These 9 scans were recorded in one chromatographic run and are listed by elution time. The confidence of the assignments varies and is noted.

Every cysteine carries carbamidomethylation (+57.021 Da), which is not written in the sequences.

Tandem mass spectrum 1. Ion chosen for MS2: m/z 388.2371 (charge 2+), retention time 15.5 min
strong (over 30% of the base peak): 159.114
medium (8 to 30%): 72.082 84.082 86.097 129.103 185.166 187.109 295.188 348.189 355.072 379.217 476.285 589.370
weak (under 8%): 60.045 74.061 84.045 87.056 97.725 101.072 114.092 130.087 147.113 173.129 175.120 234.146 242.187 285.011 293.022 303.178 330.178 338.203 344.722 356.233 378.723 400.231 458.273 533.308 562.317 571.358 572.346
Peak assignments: 60.045 a1 | 72.082 Imm-V | 84.082 Imm-K-NH3 | 86.097 Imm-L/I | 87.056 Imm-N | 129.103 y1-H2O | 130.087 y1-NH3 | 147.113 y1 | 159.114 a2 | 187.109 b2 | 234.146 y2 | 242.187 internal IK | 295.188 y5(2+) | 330.178 y3-H2O | 344.722 y6(2+) | 348.189 y3 | 356.233 internal IKN | 458.273 y4-H2O | 476.285 y4 | 571.358 y5-H2O | 572.346 y5-NH3 | 589.370 y5
Potential peptides:
#1 SVIKNSK (99%)

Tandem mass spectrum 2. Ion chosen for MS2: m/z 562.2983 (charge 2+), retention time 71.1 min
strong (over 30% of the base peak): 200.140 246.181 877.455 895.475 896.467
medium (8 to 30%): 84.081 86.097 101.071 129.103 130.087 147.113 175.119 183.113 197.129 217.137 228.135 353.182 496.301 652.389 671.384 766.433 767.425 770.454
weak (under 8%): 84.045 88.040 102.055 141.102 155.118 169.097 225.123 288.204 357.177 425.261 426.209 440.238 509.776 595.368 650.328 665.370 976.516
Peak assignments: 84.045 Imm-E-H2O | 84.081 Imm-K-NH3 | 86.097 Imm-L/I | 101.071 Imm-Q | 102.055 Imm-E | 175.119 y1 | 217.137 a2 | 440.238 y7(2+) | 650.328 y5
Potential peptides:
#1 MLTKEFAQR (70%)
Likely co-fragmented peptide: NIENGVAHIR, 2+, precursor 561.81. Ions: 228.135 b2 | 288.204 y2 | 357.177 b3 | 425.261 y3 | 496.301 y4 | 595.368 y5 | 652.389 y6 | 766.433 y7 | 895.475 y8

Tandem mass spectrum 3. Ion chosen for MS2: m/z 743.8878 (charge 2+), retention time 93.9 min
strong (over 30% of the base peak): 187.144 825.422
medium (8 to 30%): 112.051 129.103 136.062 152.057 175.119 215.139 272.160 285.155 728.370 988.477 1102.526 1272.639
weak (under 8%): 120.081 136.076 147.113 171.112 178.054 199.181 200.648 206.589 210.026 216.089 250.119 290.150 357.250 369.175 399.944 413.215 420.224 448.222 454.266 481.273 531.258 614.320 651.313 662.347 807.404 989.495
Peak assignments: 136.076 Imm-Y | 171.112 internal IG | 175.119 y1 | 187.144 a2 | 215.139 b2 | 272.160 b3 | 285.155 internal GLN | 290.150 y2 | 413.215 y8(2+) | 448.222 internal GLNY | 481.273 b5-H2O | 614.320 y5 | 662.347 b6 | 728.370 y7 | 807.404 y8-H2O | 825.422 y8 | 988.477 y9 | 1102.526 y10 | 1272.639 y12
Potential peptides:
#1 TIGLNYPGGPQVDR (99%)

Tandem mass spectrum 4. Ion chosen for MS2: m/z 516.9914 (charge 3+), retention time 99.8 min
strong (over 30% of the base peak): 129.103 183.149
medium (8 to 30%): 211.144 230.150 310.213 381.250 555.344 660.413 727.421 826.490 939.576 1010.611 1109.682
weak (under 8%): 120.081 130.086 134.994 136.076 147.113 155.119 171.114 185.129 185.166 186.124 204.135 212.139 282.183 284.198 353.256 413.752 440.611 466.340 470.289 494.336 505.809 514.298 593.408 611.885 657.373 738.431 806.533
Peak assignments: 129.103 y1-H2O | 130.086 y1-NH3 | 147.113 y1 | 171.114 internal VA | 183.149 internal PI-CO | 185.129 internal AI | 186.124 y2-H2O | 204.135 y2 | 211.144 internal PI | 212.139 b2-H2O | 230.150 b2 | 284.198 internal IVA | 310.213 internal PIV | 381.250 internal PIVA | 413.752 y8(2+) | 440.611 y13(3+) | 470.289 y9(2+) | 494.336 internal PIVAI | 505.809 y10(2+) | 514.298 y5 | 555.344 y11(2+) | 611.885 y12(2+) | 660.413 y13(2+) | 727.421 y7 | 826.490 y8 | 939.576 y9 | 1010.611 y10 | 1109.682 y11
Potential peptides:
#1 TKPIVAIVGRPNVGK (99%)

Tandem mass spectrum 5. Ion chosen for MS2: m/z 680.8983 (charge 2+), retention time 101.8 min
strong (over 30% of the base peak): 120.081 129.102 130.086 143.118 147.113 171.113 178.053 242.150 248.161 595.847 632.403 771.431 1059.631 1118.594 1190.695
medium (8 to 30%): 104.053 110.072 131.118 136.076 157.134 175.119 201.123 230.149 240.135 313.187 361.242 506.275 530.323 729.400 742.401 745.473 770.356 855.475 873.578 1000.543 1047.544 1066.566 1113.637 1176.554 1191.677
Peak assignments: 104.053 Imm-M | 129.102 y1-H2O | 130.086 y1-NH3 | 143.118 a2 | 147.113 y1 | 171.113 b2 | 230.149 y2-H2O | 248.161 y2 | 361.242 y3 | 530.323 y10(2+) | 595.847 y11(2+) | 632.403 y6 | 729.400 b7 | 745.473 y7 | 873.578 y8 | 1000.543 b10 | 1059.631 y10 | 1113.637 b11 | 1190.695 y11
Potential peptides:
#1 AVMGEKIGTLITK (99%)

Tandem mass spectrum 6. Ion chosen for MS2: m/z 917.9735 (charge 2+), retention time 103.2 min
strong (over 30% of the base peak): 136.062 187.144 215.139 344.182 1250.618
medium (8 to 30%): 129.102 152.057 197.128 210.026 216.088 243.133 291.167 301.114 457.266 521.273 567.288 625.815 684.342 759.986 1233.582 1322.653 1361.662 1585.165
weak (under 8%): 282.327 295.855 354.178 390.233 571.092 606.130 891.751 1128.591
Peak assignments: 129.102 y1-H2O | 187.144 a2 | 197.128 b2-H2O | 215.139 b2 | 243.133 internal LE | 291.167 y3 | 344.182 b3 | 354.178 internal QPQ | 390.233 y4 | 457.266 b4 | 521.273 y5 | 567.288 internal PQQNV | 625.815 y11(2+) | 684.342 y6 | 1233.582 y11-NH3 | 1250.618 y11 | 1361.662 y12-NH3
Potential peptides:
#1 TLEIQPQQNVYMVSGK (99%)

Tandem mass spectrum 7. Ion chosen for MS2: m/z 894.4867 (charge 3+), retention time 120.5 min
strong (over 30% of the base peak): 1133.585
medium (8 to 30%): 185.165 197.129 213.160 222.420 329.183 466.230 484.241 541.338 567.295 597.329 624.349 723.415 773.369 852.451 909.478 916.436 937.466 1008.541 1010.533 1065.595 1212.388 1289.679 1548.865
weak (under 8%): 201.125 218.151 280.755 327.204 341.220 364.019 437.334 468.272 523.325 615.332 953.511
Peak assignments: 185.165 a2 | 197.129 internal VP | 201.125 y2-NH3 | 213.160 b2 | 218.151 y2 | 327.204 internal QVV | 329.183 y3-H2O | 341.220 b4 | 523.325 b6-H2O | 541.338 b6 | 567.295 y10(2+) | 773.369 y7-NH3 | 937.466 y8 | 1065.595 b12 | 1133.585 y10 | 1289.679 y12 | 1548.865 b17
Potential peptides:
#1 IVAGVTPGKGGQVVEGVPVFNTVEEAK (90%)

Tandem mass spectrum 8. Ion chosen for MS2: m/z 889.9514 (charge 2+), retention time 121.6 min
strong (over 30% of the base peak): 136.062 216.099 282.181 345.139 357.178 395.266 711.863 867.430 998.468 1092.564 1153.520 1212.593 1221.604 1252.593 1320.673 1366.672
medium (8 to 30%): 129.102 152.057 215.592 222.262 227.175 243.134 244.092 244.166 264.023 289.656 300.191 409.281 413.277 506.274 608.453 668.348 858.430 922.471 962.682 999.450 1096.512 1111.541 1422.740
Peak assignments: 129.102 y1-H2O | 243.134 b2 | 357.178 b3 | 711.863 y12(2+) | 998.468 y8 | 1111.541 y9 | 1212.593 y10 | 1422.740 y12
Potential peptides:
#1 IENPLTICYTNDVVK (90%)

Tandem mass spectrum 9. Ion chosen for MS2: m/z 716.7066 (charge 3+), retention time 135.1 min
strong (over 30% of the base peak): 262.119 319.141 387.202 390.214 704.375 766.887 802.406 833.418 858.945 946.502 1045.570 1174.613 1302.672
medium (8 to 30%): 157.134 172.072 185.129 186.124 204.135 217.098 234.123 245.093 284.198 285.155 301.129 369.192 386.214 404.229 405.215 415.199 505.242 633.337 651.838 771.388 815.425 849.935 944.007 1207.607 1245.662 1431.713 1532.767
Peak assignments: 157.134 internal LA-CO | 172.072 internal NG | 185.129 internal LA | 186.124 y2-H2O | 204.135 y2 | 234.123 a2 | 245.093 b2-NH3 | 262.119 b2 | 284.198 internal GIL | 285.155 internal NGI | 301.129 b3-H2O | 319.141 b3 | 390.214 y3 | 415.199 b4-NH3 | 505.242 y4 | 633.337 y5 | 651.838 y12(2+) | 704.375 y6 | 766.887 y14(2+) | 802.406 y15(2+) | 833.418 y7 | 849.935 y16-H2O(2+) | 858.945 y16(2+) | 944.007 y18(2+) | 946.502 y8 | 1045.570 y9 | 1174.613 y10 | 1245.662 y11 | 1302.672 y12 | 1431.713 y13 | 1532.767 y14
Potential peptides:
#1 FNGILATEGAEVLEAKDWGK (99%)

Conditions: The sample under study is from Staphylococcus aureus. Sample details: material: cytoplasmic proteins; method: label-free nanoLC-MS/MS. Enzymatic digestion was performed using trypsin.